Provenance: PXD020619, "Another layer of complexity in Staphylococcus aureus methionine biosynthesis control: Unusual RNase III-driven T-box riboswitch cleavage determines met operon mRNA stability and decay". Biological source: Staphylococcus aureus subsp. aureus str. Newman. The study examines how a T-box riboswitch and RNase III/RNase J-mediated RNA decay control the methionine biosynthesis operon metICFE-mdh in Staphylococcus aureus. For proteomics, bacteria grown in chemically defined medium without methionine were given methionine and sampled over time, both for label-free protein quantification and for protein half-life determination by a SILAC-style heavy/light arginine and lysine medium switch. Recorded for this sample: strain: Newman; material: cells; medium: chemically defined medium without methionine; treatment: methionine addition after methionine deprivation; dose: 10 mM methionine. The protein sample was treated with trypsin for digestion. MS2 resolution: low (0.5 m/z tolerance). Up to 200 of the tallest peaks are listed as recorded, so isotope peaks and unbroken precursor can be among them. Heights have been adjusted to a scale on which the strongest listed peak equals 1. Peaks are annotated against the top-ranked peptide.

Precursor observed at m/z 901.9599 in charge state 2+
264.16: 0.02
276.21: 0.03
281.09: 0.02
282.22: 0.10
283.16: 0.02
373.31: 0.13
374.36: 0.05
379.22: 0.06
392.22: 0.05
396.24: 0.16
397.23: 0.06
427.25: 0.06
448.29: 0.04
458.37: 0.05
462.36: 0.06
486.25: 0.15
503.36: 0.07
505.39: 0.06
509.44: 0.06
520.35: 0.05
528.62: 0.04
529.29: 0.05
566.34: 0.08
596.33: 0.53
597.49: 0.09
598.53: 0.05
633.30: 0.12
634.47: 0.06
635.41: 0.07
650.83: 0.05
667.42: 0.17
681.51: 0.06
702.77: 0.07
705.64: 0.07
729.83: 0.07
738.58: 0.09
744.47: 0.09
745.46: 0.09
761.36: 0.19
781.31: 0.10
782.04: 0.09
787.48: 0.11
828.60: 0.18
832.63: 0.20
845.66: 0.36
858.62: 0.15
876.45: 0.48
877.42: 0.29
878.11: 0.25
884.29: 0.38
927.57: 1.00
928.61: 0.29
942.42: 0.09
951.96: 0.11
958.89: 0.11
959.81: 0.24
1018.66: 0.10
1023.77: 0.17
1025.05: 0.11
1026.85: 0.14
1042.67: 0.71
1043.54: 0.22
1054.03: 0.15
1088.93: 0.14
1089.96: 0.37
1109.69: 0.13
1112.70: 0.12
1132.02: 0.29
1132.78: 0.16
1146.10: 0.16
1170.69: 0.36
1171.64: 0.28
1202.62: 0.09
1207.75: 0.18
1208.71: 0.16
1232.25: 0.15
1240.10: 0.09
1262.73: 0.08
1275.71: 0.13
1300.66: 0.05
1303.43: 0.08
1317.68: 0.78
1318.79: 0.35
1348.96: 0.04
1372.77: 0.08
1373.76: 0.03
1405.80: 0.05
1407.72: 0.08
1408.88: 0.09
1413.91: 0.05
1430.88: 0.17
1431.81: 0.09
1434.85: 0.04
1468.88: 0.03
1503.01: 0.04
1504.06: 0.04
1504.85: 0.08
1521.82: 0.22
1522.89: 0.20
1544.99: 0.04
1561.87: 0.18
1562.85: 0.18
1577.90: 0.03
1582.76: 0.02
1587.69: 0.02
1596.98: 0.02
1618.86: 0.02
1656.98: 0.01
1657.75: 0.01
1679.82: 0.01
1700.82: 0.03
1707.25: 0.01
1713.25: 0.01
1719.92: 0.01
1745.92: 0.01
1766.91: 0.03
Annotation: y2 (282.22), y3 (396.24), y4 (509.44), y5 (596.33), y6 (667.42), y8 (927.57), y9 (1042.67), y10 (1170.69), y11 (1317.68), y12 (1430.88), y13 (1561.87), y14^2 (845.66), b3 (373.31), b4 (486.25), b5 (633.30), b6 (761.36), b7 (876.45), b10 (1207.75), b12 (1407.72), b13 (1521.82), b14 (1618.86), y3-NH3 (379.22), y11-NH3 (1300.66), y12-NH3 (1413.91), b6-NH3 (744.47), b13-NH3 (1504.85), a4 (458.37), y3 iso1 (397.23), y5 iso1 (597.49), b5 iso1 (634.47), b7 iso1 (877.42), y8 iso1 (928.61), y9 iso1 (1043.54), y10 iso1 (1171.64), b10 iso1 (1208.71), y11 iso1 (1318.79), b12 iso1 (1408.88), y12 iso1 (1431.81), b13 iso1 (1522.89), y13 iso1 (1562.85)
ID: IQMIFQDPYASLNPR[+10.0083]
Probability: 99%
Modified residues: a heavy SILAC label on R15 | Share of listed intensity explained: 58% | Backbone bonds with an ion: 13 of 14 | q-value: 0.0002 | Taxon: Staphylococcus aureus | Observed mass: 1801.905 Da